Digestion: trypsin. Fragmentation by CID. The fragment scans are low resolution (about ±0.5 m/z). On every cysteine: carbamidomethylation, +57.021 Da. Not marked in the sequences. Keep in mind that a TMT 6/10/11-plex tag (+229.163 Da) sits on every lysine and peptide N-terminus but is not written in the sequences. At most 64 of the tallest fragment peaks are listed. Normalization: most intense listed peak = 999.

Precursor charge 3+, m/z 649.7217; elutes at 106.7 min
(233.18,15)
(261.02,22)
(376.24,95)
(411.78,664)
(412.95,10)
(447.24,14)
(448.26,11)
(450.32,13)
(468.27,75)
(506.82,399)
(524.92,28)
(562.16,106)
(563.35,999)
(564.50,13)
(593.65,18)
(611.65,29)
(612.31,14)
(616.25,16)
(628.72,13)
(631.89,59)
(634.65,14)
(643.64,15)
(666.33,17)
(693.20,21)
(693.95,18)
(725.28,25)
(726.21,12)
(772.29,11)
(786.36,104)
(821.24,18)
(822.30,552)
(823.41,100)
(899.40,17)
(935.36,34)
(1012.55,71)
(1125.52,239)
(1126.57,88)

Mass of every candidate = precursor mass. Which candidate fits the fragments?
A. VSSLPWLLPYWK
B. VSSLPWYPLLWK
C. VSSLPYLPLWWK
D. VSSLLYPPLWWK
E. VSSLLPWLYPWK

A. b and y ions matched in the spectrum: 13 for A, 6 for B, 4 for C, 4 for D and 10 for E.

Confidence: firm
Identified fragments: y1 = 376.24; y4(2+) = 411.78; y5(2+) = 468.27; b7(2+) = 506.82; y6(2+) = 524.92; y2 = 562.16; b8(2+) = 563.35; b9(2+) = 611.65; b4 = 616.25; b10(2+) = 693.20; y3 = 725.28; y3 isotope = 726.21; b11(2+) = 786.36; y4 = 822.30; y4 isotope = 823.41; b6 = 899.40; y5 = 935.36; b7 = 1012.55; b8 = 1125.52; b8 isotope = 1126.57